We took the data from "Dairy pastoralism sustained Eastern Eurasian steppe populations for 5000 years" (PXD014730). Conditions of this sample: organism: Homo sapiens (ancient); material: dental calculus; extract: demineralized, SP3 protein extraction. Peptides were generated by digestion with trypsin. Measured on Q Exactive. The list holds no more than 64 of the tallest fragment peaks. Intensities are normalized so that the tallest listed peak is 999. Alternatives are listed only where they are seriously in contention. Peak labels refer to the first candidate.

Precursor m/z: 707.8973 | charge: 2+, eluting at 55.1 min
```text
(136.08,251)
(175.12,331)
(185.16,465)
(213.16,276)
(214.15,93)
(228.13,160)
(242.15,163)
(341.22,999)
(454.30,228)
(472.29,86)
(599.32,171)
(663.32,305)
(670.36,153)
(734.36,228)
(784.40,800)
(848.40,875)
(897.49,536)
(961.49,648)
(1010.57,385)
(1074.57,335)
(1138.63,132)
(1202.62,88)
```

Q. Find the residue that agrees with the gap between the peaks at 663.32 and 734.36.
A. Measured gap 71.04 versus residue mass 71.04: a match to alanine (A).

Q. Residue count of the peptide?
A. The peptide is 13 residues long.

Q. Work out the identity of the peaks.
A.
341.22  b3+
848.40  y8+
784.40  y8-CH4SO+
961.49  y9+
897.49  y9-CH4SO+
185.16  a2+
1010.57  y10-CH4SO+
1074.57  y10+
175.12  y1+
663.32  y6+
213.16  b2+
734.36  y7+
454.30  b4+
599.32  y6-CH4SO+
242.15  QL internal
228.13  VQ internal
670.36  y7-CH4SO+
1138.63  y11-CH4SO+
214.15  QL-CO internal
1202.62  y11+

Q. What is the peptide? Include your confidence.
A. LVQLINAGM(ox)NVAR - almost certain, 99%